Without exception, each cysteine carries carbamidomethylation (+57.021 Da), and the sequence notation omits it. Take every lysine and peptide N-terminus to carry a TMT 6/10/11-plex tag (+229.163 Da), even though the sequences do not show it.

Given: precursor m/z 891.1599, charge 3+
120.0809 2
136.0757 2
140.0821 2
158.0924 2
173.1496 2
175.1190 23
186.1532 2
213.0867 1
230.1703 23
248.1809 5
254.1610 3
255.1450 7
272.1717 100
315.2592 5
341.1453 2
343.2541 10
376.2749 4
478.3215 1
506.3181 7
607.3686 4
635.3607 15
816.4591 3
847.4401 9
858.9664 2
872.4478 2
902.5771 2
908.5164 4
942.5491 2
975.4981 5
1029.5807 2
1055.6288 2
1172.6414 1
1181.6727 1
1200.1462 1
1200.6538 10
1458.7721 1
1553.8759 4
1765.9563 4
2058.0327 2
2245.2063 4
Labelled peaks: y2 (272.1717), tag ion (230.1703), y1 (175.1190), b3 (635.3607), b16++ (1200.6538), b1 (343.2541), b5 (847.4401), b2 (506.3181), y2-NH3 (255.1450), a1 (315.2592), b6 (975.4981), b11++ (908.5164), y2-H2O (254.1610), internal PDQ (341.1453), b13++ (1029.5807), Y immonium (136.0757), y1-NH3 (158.0924), a2 (478.3215), internal PD (213.0867), b10 (1458.7721)
Top candidate: LYEPDQLQELKIENLDPR
Assignment confidence: 99%
Not ruled out: nothing close
PTMs: only the fixed ones
Calculated monoisotopic mass: 2670.4634 Da
Mass error: -2.1 ppm
Explained intensity: 82%
Bond coverage: 10 of 17
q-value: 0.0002
Organism: Homo sapiens
Neutral mass: 2670.458 Da
Stretches of unproven order: P4-D5, L7-L10, I12-E13, N14-D16

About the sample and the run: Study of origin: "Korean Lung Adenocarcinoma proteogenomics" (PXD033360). The sample was obtained from Homo sapiens. Sample details: material: lung tissue; clinical group: never-smoker lung adenocarcinoma without EGFR or ALK alteration; extract: tryptic peptides, high-pH reversed-phase fraction, global proteome; fraction: 13. Cleavage enzyme: trypsin. The measurements used Q Exactive as the mass spectrometer and HCD for fragmentation.